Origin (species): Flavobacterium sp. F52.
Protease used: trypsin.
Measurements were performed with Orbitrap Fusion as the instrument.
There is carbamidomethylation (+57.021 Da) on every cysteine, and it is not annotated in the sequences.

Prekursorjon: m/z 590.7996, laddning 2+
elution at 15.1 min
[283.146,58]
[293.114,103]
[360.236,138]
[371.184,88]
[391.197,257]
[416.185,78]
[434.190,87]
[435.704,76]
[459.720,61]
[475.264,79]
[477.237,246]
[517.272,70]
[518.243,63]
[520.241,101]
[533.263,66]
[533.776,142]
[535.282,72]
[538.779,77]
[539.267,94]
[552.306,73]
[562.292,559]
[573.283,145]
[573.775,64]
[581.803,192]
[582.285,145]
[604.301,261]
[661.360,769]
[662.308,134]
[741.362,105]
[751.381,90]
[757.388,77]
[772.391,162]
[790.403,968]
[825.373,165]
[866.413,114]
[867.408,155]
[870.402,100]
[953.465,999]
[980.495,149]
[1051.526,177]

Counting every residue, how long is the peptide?
It contains 10 residues.

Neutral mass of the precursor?
From (m/z − 1.00728) × 2 we get 1179.585 Da.

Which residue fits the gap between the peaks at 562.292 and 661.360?
That is a gap of 99.068, so it matches valine (V) (residue mass 99.068).

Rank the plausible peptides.
NLYEVSDGRK
Probability correct: 99%

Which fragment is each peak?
{"293.11": "int(YE)", "360.24": "y3", "391.20": "b3", "416.19": "int(SDGR)", "475.26": "y4", "477.24": "y8^2", "520.24": "b4", "533.78": "y9^2", "562.29": "y5", "581.80": "prec-18^2", "582.29": "prec-17^2", "661.36": "y6", "772.39": "y7-18", "790.40": "y7", "953.47": "y8"}
Probably co-isolated: FYEHSGIDGR, 2+, precursor 590.77. Ions: y5 517.27, y6 604.30, y7 741.36, y8 870.40